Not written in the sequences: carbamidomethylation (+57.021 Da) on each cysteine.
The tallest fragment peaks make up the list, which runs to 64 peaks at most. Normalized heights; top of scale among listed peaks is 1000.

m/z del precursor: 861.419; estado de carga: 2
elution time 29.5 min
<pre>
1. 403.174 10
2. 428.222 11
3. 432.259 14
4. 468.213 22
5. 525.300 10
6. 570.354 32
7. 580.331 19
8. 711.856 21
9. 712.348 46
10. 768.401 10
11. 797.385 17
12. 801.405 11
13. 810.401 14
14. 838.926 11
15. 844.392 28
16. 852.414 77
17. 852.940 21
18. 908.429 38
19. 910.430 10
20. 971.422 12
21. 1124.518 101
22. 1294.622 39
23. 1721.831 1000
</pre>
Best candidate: EGIQGLSEEEAFKER (very likely)
Mods: none; Molecular formula: C73H116N20O28; Monoisotopic mass: 1720.8268 Da; Matched intensity: 20%; From protein: 5'(3')-deoxyribonucleotidase (SAMN05444388_102428, A0A1M6X1E4); Position in protein: 36-50; Taxon: Flavobacterium johnsoniae; Precursor neutral mass: 1720.823 Da
Marked peaks: 428.222: b4, 432.259: y3, 468.213: b5-17, 711.856: y12(2+), 768.401: y13(2+), 797.385: b8-17, 852.414: precursor-18(2+), 1124.518: y9, 1294.622: y11

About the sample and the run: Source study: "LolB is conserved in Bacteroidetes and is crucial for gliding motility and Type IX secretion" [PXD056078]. The material is from Flavobacterium johnsoniae. Proteolysis: trypsin. The measurements were made on timsTOF Pro.